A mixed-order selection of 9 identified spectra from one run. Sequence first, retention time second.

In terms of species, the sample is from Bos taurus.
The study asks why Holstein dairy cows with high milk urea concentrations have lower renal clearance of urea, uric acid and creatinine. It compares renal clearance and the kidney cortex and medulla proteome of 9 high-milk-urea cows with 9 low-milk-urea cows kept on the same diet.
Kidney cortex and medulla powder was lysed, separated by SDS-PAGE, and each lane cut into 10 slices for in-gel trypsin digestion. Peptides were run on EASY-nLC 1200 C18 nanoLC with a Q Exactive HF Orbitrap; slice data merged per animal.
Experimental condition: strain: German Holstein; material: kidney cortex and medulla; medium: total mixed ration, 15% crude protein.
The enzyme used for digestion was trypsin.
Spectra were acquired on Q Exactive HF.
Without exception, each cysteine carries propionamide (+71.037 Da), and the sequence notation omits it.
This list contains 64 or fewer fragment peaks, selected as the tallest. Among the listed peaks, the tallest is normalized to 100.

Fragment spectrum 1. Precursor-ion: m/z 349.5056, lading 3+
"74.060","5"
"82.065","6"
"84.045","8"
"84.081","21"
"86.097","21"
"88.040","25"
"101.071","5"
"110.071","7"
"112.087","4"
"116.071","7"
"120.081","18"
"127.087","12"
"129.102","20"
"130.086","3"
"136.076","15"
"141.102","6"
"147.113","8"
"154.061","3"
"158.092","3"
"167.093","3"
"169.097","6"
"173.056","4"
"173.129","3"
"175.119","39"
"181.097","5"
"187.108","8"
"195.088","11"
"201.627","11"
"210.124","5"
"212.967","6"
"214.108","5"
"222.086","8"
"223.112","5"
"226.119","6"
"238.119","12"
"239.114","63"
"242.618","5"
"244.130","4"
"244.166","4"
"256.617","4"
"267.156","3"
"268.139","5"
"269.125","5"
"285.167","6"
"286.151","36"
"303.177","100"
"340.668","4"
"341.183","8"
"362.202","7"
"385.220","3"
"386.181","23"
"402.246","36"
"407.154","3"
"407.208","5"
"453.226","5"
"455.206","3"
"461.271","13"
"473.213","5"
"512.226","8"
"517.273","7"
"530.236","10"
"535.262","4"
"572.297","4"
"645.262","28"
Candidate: THFSGDVQR 0.99
Peak labels:
"74.060","5" a1
"82.065","6" unassigned
"84.045","8" Q-NH3 immonium
"84.081","21" unassigned
"86.097","21" unassigned
"88.040","25" D immonium
"101.071","5" Q immonium
"110.071","7" H immonium
"112.087","4" R-NH3 immonium
"116.071","7" unassigned
"120.081","18" F immonium
"127.087","12" unassigned
"129.102","20" unassigned
"130.086","3" unassigned
"136.076","15" unassigned
"141.102","6" unassigned
"147.113","8" unassigned
"154.061","3" unassigned
"158.092","3" y1-NH3
"167.093","3" unassigned
"169.097","6" unassigned
"173.056","4" internal-GD
"173.129","3" unassigned
"175.119","39" y1
"181.097","5" unassigned
"187.108","8" unassigned
"195.088","11" unassigned
"201.627","11" y3++
"210.124","5" unassigned
"212.967","6" unassigned
"214.108","5" unassigned
"222.086","8" unassigned
"223.112","5" unassigned
"226.119","6" unassigned
"238.119","12" unassigned
"239.114","63" b2
"242.618","5" unassigned
"244.130","4" unassigned
"244.166","4" unassigned
"256.617","4" b5-H2O++
"267.156","3" unassigned
"268.139","5" unassigned
"269.125","5" unassigned
"285.167","6" y2-H2O
"286.151","36" y2-NH3
"303.177","100" y2
"340.668","4" unassigned
"341.183","8" unassigned
"362.202","7" unassigned
"385.220","3" y3-NH3
"386.181","23" b3
"402.246","36" y3
"407.154","3" internal-FSGD
"407.208","5" unassigned
"453.226","5" unassigned
"455.206","3" b4-H2O
"461.271","13" unassigned
"473.213","5" b4
"512.226","8" b5-H2O
"517.273","7" y4
"530.236","10" b5
"535.262","4" unassigned
"572.297","4" unassigned
"645.262","28" b6
RT: 11.2 min

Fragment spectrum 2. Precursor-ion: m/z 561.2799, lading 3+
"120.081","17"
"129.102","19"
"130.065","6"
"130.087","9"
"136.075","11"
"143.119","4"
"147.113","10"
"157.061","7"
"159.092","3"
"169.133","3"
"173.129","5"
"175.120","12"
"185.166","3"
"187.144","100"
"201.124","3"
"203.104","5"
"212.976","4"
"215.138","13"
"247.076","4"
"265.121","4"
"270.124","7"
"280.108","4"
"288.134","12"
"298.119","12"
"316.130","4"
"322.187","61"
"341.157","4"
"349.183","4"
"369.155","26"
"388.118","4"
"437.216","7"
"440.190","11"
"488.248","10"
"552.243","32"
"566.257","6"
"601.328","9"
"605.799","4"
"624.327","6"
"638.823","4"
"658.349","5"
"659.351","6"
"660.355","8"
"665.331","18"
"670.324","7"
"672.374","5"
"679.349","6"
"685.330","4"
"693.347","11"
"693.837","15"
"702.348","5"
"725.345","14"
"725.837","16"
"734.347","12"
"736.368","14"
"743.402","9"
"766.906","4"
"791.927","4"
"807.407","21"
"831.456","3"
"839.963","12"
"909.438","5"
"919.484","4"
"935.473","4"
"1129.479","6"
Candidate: TIQEM[+15.9949]QQKLEDFR 0.99
Peak labels:
"120.081","17" F immonium
"129.102","19" unassigned
"130.065","6" unassigned
"130.087","9" unassigned
"136.075","11" unassigned
"143.119","4" unassigned
"147.113","10" unassigned
"157.061","7" unassigned
"159.092","3" unassigned
"169.133","3" unassigned
"173.129","5" unassigned
"175.120","12" y1
"185.166","3" unassigned
"187.144","100" a2
"201.124","3" unassigned
"203.104","5" unassigned
"212.976","4" unassigned
"215.138","13" b2
"247.076","4" unassigned
"265.121","4" unassigned
"270.124","7" unassigned
"280.108","4" unassigned
"288.134","12" unassigned
"298.119","12" unassigned
"316.130","4" unassigned
"322.187","61" y2
"341.157","4" unassigned
"349.183","4" unassigned
"369.155","26" unassigned
"388.118","4" unassigned
"437.216","7" y3
"440.190","11" unassigned
"488.248","10" unassigned
"552.243","32" unassigned
"566.257","6" y4
"601.328","9" unassigned
"605.799","4" y9++
"624.327","6" unassigned
"638.823","4" unassigned
"658.349","5" unassigned
"659.351","6" unassigned
"660.355","8" unassigned
"665.331","18" unassigned
"670.324","7" y10++
"672.374","5" unassigned
"679.349","6" y5
"685.330","4" unassigned
"693.347","11" unassigned
"693.837","15" unassigned
"702.348","5" y11-CH4SO++
"725.345","14" y11-H2O++
"725.837","16" y11-NH3++
"734.347","12" y11++
"736.368","14" unassigned
"743.402","9" unassigned
"766.906","4" unassigned
"791.927","4" unassigned
"807.407","21" unassigned
"831.456","3" unassigned
"839.963","12" unassigned
"909.438","5" unassigned
"919.484","4" unassigned
"935.473","4" unassigned
"1129.479","6" unassigned
RT: 35.5 min

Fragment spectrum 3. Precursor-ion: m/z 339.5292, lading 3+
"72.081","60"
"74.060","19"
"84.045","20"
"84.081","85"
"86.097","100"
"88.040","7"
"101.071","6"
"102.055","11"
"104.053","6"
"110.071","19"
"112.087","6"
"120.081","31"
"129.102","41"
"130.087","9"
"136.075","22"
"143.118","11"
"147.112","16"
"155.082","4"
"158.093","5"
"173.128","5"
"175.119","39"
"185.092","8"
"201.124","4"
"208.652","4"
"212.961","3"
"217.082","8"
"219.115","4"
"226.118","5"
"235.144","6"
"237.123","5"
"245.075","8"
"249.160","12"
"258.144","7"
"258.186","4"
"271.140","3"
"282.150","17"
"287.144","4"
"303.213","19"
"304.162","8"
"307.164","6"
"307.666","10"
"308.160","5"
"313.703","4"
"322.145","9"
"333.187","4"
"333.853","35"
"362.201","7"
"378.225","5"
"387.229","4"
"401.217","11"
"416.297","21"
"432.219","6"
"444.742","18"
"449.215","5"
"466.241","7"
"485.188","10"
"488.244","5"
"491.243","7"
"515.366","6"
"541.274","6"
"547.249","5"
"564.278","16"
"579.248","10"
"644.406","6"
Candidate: KDEEVLKR 0.99
Peak labels:
"72.081","60" V immonium
"74.060","19" unassigned
"84.045","20" E-H2O immonium
"84.081","85" K-NH3 immonium
"86.097","100" L/I immonium
"88.040","7" D immonium
"101.071","6" unassigned
"102.055","11" E immonium
"104.053","6" unassigned
"110.071","19" unassigned
"112.087","6" R-NH3 immonium
"120.081","31" unassigned
"129.102","41" unassigned
"130.087","9" unassigned
"136.075","22" unassigned
"143.118","11" unassigned
"147.112","16" unassigned
"155.082","4" unassigned
"158.093","5" y1-NH3
"173.128","5" unassigned
"175.119","39" y1
"185.092","8" unassigned
"201.124","4" unassigned
"208.652","4" y3++
"212.961","3" unassigned
"217.082","8" unassigned
"219.115","4" unassigned
"226.118","5" b2-H2O
"235.144","6" unassigned
"237.123","5" unassigned
"245.075","8" unassigned
"249.160","12" unassigned
"258.144","7" unassigned
"258.186","4" y4++
"271.140","3" unassigned
"282.150","17" unassigned
"287.144","4" unassigned
"303.213","19" y2
"304.162","8" unassigned
"307.164","6" unassigned
"307.666","10" unassigned
"308.160","5" unassigned
"313.703","4" y5-H2O++
"322.145","9" unassigned
"333.187","4" unassigned
"333.853","35" precursor-NH3+++
"362.201","7" unassigned
"378.225","5" y6-H2O++
"387.229","4" y6++
"401.217","11" unassigned
"416.297","21" y3
"432.219","6" unassigned
"444.742","18" y7++
"449.215","5" unassigned
"466.241","7" unassigned
"485.188","10" b4-NH3
"488.244","5" unassigned
"491.243","7" unassigned
"515.366","6" y4
"541.274","6" unassigned
"547.249","5" unassigned
"564.278","16" unassigned
"579.248","10" unassigned
"644.406","6" y5
RT: 9.5 min

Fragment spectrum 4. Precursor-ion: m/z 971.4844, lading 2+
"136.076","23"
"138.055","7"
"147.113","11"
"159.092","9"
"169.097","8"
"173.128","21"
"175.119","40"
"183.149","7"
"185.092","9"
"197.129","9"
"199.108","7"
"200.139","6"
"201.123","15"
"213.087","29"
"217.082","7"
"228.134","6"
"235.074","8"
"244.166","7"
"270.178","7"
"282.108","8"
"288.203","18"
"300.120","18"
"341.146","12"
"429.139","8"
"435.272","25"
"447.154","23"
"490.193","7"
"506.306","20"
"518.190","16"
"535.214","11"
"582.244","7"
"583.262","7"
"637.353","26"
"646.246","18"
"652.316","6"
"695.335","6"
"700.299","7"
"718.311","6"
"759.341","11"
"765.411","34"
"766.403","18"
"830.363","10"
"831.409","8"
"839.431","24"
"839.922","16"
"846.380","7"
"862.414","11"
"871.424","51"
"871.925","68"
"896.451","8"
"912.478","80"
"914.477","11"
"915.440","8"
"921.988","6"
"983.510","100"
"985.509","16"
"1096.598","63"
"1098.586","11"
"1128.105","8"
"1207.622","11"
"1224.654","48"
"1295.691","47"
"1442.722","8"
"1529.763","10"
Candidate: LSPDSM[+15.9949]AQLAFQMAFLR 0.99
Peak labels:
"136.076","23" unassigned
"138.055","7" unassigned
"147.113","11" unassigned
"159.092","9" unassigned
"169.097","8" unassigned
"173.128","21" a2
"175.119","40" y1
"183.149","7" unassigned
"185.092","9" internal-SP
"197.129","9" unassigned
"199.108","7" unassigned
"200.139","6" unassigned
"201.123","15" b2
"213.087","29" internal-PD
"217.082","7" unassigned
"228.134","6" unassigned
"235.074","8" internal-SM[+15.9949]
"244.166","7" unassigned
"270.178","7" a3
"282.108","8" internal-SPD-H2O
"288.203","18" y2
"300.120","18" internal-SPD
"341.146","12" unassigned
"429.139","8" unassigned
"435.272","25" y3
"447.154","23" internal-PDSM[+15.9949]
"490.193","7" unassigned
"506.306","20" y4
"518.190","16" internal-PDSM[+15.9949]A
"535.214","11" unassigned
"582.244","7" unassigned
"583.262","7" unassigned
"637.353","26" y5
"646.246","18" internal-PDSM[+15.9949]AQ
"652.316","6" unassigned
"695.335","6" unassigned
"700.299","7" b7-H2O
"718.311","6" b7
"759.341","11" unassigned
"765.411","34" y6
"766.403","18" unassigned
"830.363","10" unassigned
"831.409","8" unassigned
"839.431","24" y15-CH4SO++
"839.922","16" unassigned
"846.380","7" unassigned
"862.414","11" y15-H2O++
"871.424","51" y15++
"871.925","68" y15++ 13C
"896.451","8" unassigned
"912.478","80" y7
"914.477","11" unassigned
"915.440","8" unassigned
"921.988","6" unassigned
"983.510","100" y8
"985.509","16" unassigned
"1096.598","63" y9
"1098.586","11" unassigned
"1128.105","8" unassigned
"1207.622","11" y10-NH3
"1224.654","48" y10
"1295.691","47" y11
"1442.722","8" y12
"1529.763","10" y13
RT: 78.3 min

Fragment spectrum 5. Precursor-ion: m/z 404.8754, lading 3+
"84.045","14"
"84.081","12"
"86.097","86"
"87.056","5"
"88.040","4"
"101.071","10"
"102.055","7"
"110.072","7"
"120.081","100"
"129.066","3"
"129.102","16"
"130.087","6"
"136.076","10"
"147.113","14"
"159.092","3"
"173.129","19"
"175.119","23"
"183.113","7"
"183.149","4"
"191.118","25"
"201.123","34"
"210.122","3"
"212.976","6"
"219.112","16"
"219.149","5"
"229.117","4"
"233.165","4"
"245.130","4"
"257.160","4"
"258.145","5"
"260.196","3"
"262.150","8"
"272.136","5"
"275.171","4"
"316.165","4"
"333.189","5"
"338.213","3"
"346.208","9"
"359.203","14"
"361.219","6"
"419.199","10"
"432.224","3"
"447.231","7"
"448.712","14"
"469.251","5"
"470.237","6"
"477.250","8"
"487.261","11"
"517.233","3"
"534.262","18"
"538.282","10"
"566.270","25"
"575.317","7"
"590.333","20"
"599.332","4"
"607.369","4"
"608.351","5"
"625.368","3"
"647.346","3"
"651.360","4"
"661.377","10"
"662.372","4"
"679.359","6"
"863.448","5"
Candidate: RDFFLSNASR 0.99
Peak labels:
"84.045","14" unassigned
"84.081","12" unassigned
"86.097","86" L/I immonium
"87.056","5" N immonium
"88.040","4" D immonium
"101.071","10" unassigned
"102.055","7" unassigned
"110.072","7" unassigned
"120.081","100" F immonium
"129.066","3" unassigned
"129.102","16" unassigned
"130.087","6" unassigned
"136.076","10" unassigned
"147.113","14" unassigned
"159.092","3" unassigned
"173.129","19" internal-LS-CO
"175.119","23" y1
"183.113","7" internal-LS-H2O
"183.149","4" unassigned
"191.118","25" unassigned
"201.123","34" internal-LS
"210.122","3" unassigned
"212.976","6" unassigned
"219.112","16" unassigned
"219.149","5" unassigned
"229.117","4" unassigned
"233.165","4" unassigned
"245.130","4" unassigned
"257.160","4" unassigned
"258.145","5" unassigned
"260.196","3" unassigned
"262.150","8" y2
"272.136","5" b2
"275.171","4" unassigned
"316.165","4" y3-NH3
"333.189","5" y3
"338.213","3" unassigned
"346.208","9" unassigned
"359.203","14" unassigned
"361.219","6" unassigned
"419.199","10" b3
"432.224","3" unassigned
"447.231","7" y4
"448.712","14" unassigned
"469.251","5" unassigned
"470.237","6" unassigned
"477.250","8" unassigned
"487.261","11" unassigned
"517.233","3" y5-NH3
"534.262","18" y5
"538.282","10" unassigned
"566.270","25" b4
"575.317","7" unassigned
"590.333","20" unassigned
"599.332","4" unassigned
"607.369","4" unassigned
"608.351","5" unassigned
"625.368","3" unassigned
"647.346","3" y6
"651.360","4" a5
"661.377","10" unassigned
"662.372","4" unassigned
"679.359","6" b5
"863.448","5" unassigned
RT: 36.2 min

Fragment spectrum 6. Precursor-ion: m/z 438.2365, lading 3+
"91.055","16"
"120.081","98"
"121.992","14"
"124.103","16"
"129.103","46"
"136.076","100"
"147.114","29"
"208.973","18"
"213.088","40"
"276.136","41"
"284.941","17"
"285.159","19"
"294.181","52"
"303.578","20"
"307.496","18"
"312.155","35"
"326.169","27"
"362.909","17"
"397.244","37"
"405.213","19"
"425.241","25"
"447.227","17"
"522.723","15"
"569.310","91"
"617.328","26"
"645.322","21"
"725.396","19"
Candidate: LPDVYGVFQFK 0.99
Peak labels:
"91.055","16" unassigned
"120.081","98" F immonium
"121.992","14" unassigned
"124.103","16" unassigned
"129.103","46" y1-H2O
"136.076","100" Y immonium
"147.114","29" y1
"208.973","18" unassigned
"213.088","40" internal-PD
"276.136","41" internal-FQ
"284.941","17" unassigned
"285.159","19" y4++
"294.181","52" y2
"303.578","20" unassigned
"307.496","18" unassigned
"312.155","35" internal-PDV
"326.169","27" b3
"362.909","17" unassigned
"397.244","37" a4
"405.213","19" y3-NH3
"425.241","25" b4
"447.227","17" unassigned
"522.723","15" unassigned
"569.310","91" y4
"617.328","26" a6
"645.322","21" b6
"725.396","19" y6
RT: 73.2 min

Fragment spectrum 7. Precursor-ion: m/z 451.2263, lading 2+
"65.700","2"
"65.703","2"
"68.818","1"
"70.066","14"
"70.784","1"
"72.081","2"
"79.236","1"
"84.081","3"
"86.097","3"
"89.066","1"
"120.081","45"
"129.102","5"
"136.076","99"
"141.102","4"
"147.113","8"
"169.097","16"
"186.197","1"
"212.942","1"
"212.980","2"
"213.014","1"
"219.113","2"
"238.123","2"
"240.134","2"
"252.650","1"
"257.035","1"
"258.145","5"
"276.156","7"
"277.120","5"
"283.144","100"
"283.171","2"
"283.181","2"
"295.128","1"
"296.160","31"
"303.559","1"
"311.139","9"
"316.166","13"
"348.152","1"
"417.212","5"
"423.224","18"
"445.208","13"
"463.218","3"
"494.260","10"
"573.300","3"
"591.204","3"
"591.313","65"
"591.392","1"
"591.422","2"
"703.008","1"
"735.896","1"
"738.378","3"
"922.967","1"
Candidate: YFPAFEK 0.99
Peak labels:
"65.700","2" unassigned
"65.703","2" unassigned
"68.818","1" unassigned
"70.066","14" P immonium
"70.784","1" unassigned
"72.081","2" unassigned
"79.236","1" unassigned
"84.081","3" K-NH3 immonium
"86.097","3" unassigned
"89.066","1" unassigned
"120.081","45" F immonium
"129.102","5" y1-H2O
"136.076","99" Y immonium
"141.102","4" internal-PA-CO
"147.113","8" y1
"169.097","16" internal-PA
"186.197","1" unassigned
"212.942","1" unassigned
"212.980","2" unassigned
"213.014","1" unassigned
"219.113","2" internal-AF
"238.123","2" unassigned
"240.134","2" unassigned
"252.650","1" unassigned
"257.035","1" unassigned
"258.145","5" y2-H2O
"276.156","7" y2
"277.120","5" internal-FE
"283.144","100" a2
"283.171","2" unassigned
"283.181","2" unassigned
"295.128","1" unassigned
"296.160","31" y5++
"303.559","1" unassigned
"311.139","9" b2
"316.166","13" internal-FPA
"348.152","1" unassigned
"417.212","5" unassigned
"423.224","18" y3
"445.208","13" internal-PAFE
"463.218","3" unassigned
"494.260","10" y4
"573.300","3" y5-H2O
"591.204","3" unassigned
"591.313","65" y5
"591.392","1" unassigned
"591.422","2" unassigned
"703.008","1" unassigned
"735.896","1" unassigned
"738.378","3" y6
"922.967","1" unassigned
RT: 44.5 min

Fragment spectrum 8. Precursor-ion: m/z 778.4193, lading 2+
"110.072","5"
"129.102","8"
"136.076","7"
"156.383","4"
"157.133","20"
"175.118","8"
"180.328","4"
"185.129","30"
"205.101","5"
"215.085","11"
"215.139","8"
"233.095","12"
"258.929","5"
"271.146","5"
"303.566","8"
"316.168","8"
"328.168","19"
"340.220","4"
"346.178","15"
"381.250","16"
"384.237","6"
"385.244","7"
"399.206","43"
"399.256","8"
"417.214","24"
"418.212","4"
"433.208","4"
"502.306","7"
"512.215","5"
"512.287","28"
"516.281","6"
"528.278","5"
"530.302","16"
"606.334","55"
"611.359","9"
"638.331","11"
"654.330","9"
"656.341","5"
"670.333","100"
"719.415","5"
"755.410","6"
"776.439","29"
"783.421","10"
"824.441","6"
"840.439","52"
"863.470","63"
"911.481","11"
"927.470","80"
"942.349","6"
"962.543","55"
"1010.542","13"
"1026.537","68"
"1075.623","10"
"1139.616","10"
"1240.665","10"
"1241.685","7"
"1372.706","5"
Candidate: AIMTLVSGIPM[+15.9949]GPPR 0.99
Peak labels:
"110.072","5" unassigned
"129.102","8" unassigned
"136.076","7" unassigned
"156.383","4" unassigned
"157.133","20" a2
"175.118","8" y1
"180.328","4" unassigned
"185.129","30" b2
"205.101","5" internal-MT-CO
"215.085","11" internal-MT-H2O
"215.139","8" internal-TL
"233.095","12" internal-MT
"258.929","5" unassigned
"271.146","5" unassigned
"303.566","8" unassigned
"316.168","8" b3
"328.168","19" internal-IMT-H2O
"340.220","4" unassigned
"346.178","15" internal-IMT
"381.250","16" unassigned
"384.237","6" unassigned
"385.244","7" unassigned
"399.206","43" b4-H2O
"399.256","8" unassigned
"417.214","24" b4
"418.212","4" unassigned
"433.208","4" unassigned
"502.306","7" a5
"512.215","5" unassigned
"512.287","28" b5-H2O
"516.281","6" unassigned
"528.278","5" unassigned
"530.302","16" b5
"606.334","55" y6-CH4SO
"611.359","9" b6-H2O
"638.331","11" unassigned
"654.330","9" unassigned
"656.341","5" unassigned
"670.333","100" y6
"719.415","5" y7-CH4SO
"755.410","6" b8-H2O
"776.439","29" y8-CH4SO
"783.421","10" y7
"824.441","6" unassigned
"840.439","52" y8
"863.470","63" y9-CH4SO
"911.481","11" unassigned
"927.470","80" y9
"942.349","6" unassigned
"962.543","55" y10-CH4SO
"1010.542","13" unassigned
"1026.537","68" y10
"1075.623","10" y11-CH4SO
"1139.616","10" y11
"1240.665","10" y12
"1241.685","7" unassigned
"1372.706","5" unassigned
RT: 61.1 min

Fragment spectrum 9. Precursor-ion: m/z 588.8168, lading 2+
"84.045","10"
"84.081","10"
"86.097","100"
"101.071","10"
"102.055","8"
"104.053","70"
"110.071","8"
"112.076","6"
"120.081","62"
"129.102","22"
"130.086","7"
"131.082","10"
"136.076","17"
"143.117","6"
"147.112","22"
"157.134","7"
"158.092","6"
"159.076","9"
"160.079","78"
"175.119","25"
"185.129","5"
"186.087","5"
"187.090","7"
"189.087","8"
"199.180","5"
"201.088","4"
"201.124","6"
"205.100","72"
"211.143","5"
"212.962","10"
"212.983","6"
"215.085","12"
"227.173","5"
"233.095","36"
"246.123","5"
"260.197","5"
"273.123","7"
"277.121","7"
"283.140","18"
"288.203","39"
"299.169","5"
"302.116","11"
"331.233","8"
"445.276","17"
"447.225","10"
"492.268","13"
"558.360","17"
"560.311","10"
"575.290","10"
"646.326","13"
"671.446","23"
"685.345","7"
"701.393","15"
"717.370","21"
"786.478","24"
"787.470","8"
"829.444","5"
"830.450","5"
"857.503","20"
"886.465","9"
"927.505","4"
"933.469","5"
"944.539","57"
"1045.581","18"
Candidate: MTSADLLNALK 0.99
Peak labels:
"84.045","10" unassigned
"84.081","10" K-NH3 immonium
"86.097","100" L/I immonium
"101.071","10" unassigned
"102.055","8" unassigned
"104.053","70" M immonium
"110.071","8" unassigned
"112.076","6" unassigned
"120.081","62" unassigned
"129.102","22" y1-H2O
"130.086","7" y1-NH3
"131.082","10" internal-SA-CO
"136.076","17" unassigned
"143.117","6" unassigned
"147.112","22" y1
"157.134","7" internal-AL-CO
"158.092","6" internal-NA-CO
"159.076","9" internal-SA
"160.079","78" unassigned
"175.119","25" unassigned
"185.129","5" internal-AL
"186.087","5" internal-NA
"187.090","7" unassigned
"189.087","8" internal-TS
"199.180","5" internal-LL-CO
"201.088","4" unassigned
"201.124","6" unassigned
"205.100","72" a2
"211.143","5" unassigned
"212.962","10" unassigned
"212.983","6" unassigned
"215.085","12" b2-H2O
"227.173","5" internal-LL
"233.095","36" b2
"246.123","5" unassigned
"260.197","5" y2
"273.123","7" unassigned
"277.121","7" unassigned
"283.140","18" unassigned
"288.203","39" unassigned
"299.169","5" internal-LNA
"302.116","11" b3-H2O
"331.233","8" y3
"445.276","17" y4
"447.225","10" unassigned
"492.268","13" unassigned
"558.360","17" y5
"560.311","10" unassigned
"575.290","10" unassigned
"646.326","13" unassigned
"671.446","23" y6
"685.345","7" unassigned
"701.393","15" unassigned
"717.370","21" unassigned
"786.478","24" y7
"787.470","8" unassigned
"829.444","5" unassigned
"830.450","5" unassigned
"857.503","20" y8
"886.465","9" unassigned
"927.505","4" y9-NH3
"933.469","5" unassigned
"944.539","57" y9
"1045.581","18" y10
RT: 65.4 min